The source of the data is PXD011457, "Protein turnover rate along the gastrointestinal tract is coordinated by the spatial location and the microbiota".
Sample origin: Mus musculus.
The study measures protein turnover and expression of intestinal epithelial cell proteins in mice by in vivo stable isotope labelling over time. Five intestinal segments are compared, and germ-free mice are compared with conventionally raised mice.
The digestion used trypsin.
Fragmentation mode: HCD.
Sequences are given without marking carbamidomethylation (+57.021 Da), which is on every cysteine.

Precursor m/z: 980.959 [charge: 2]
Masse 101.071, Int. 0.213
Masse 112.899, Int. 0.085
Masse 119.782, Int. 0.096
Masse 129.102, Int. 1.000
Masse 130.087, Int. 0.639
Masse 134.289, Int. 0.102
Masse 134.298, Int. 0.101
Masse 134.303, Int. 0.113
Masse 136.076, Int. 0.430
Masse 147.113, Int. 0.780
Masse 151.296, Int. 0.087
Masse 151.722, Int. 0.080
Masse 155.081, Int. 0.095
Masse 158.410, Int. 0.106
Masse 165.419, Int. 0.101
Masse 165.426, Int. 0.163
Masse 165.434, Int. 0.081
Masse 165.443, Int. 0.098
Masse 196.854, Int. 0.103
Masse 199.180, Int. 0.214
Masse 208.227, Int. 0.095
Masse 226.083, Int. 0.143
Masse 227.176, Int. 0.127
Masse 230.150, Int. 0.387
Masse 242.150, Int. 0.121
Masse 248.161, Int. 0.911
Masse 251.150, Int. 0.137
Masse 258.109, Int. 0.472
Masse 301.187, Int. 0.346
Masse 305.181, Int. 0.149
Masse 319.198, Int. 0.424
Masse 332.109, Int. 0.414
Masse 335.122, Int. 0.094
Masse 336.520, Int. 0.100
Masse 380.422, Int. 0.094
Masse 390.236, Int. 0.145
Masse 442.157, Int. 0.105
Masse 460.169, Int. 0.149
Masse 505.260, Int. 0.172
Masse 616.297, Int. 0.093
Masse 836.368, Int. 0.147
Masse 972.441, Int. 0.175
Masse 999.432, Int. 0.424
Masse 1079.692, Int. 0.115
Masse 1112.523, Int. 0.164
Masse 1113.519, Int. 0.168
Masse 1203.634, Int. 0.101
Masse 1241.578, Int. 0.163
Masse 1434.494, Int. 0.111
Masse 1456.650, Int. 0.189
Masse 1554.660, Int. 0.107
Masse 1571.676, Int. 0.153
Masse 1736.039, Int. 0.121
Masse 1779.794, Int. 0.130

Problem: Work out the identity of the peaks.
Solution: {"147.113": "y(1)", "248.161": "y(2)", "319.198": "y(3)", "390.236": "y(4)", "505.260": "y(5)", "836.368": "b(6)", "999.432": "b(7)", "1112.523": "b(8)", "1456.650": "b(12)", "1571.676": "b(13)", "129.102": "y(1)-H2O", "130.087": "y(1)-NH3", "230.150": "y(2)-H2O", "301.187": "y(3)-H2O", "226.083": "b(2)-H2O", "1554.660": "b(13)-NH3", "972.441": "precursor-NH3++", "242.150": "internal-IGA", "258.109": "internal-DAA", "332.109": "internal-TDD", "136.076": "imm(Y)", "1113.519": "b(8) 13C"}

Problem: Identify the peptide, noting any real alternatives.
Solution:
  ENRLCYYIGATDDAATK | 99%

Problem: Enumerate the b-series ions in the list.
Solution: b6, b7, b8, b12 and b13.

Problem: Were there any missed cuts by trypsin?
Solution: 1 missed: after R3.

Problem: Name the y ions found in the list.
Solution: y1, y2, y3, y4 and y5.

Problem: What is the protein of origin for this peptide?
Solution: Mesencephalic astrocyte-derived neurotrophic factor (Manf, Q9CXI5), residues 68 to 84.